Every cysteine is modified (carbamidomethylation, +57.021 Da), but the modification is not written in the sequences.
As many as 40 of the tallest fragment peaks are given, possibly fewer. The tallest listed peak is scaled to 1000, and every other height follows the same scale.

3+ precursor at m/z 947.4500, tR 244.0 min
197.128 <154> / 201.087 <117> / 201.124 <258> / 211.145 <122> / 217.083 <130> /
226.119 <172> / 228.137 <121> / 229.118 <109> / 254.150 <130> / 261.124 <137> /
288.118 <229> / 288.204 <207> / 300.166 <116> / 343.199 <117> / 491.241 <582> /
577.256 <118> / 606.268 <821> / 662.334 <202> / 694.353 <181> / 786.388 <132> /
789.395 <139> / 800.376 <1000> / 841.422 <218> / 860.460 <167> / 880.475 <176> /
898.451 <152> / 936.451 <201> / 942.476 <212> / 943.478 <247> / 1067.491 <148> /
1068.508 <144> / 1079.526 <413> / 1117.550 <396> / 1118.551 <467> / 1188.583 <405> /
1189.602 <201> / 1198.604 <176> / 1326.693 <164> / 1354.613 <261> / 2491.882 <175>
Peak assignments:
288.118 → int SAE
491.241 → y4
606.268 → y5
800.376 → y7
936.451 → b8
1067.491 → b9
1117.550 → y10
1118.551 → y10 iso1
1188.583 → y11
1354.613 → b12
Likeliest peptide: STDFDRTLMSAEANLAGLFPPN(deam)GMQR
Confidence: 0.90
PTMs: deamidation on N22
Elemental formula: C121H190N34O41S2
Calculated monoisotopic mass: 2839.3269 Da
Precursor error: +0.4 ppm
Intensity explained: 47%
Bond coverage: 8 of 25
Protein match: Lysosomal acid phosphatase (ACP2, P11117)
Observed mass: 2839.328 Da
Stretches of unproven order: S1-L8, S10-E12, A13-L15, G17-F19, G23-R26

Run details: Species of origin: Homo sapiens. Experimental condition: material: colon mucosa biopsy (sigmoid); clinical group: ulcerative colitis (non-inflamed tissue); method: nanoLC C18, Q Exactive Plus, positive DDA, label-free. Digest: trypsin. Fragmentation = HCD.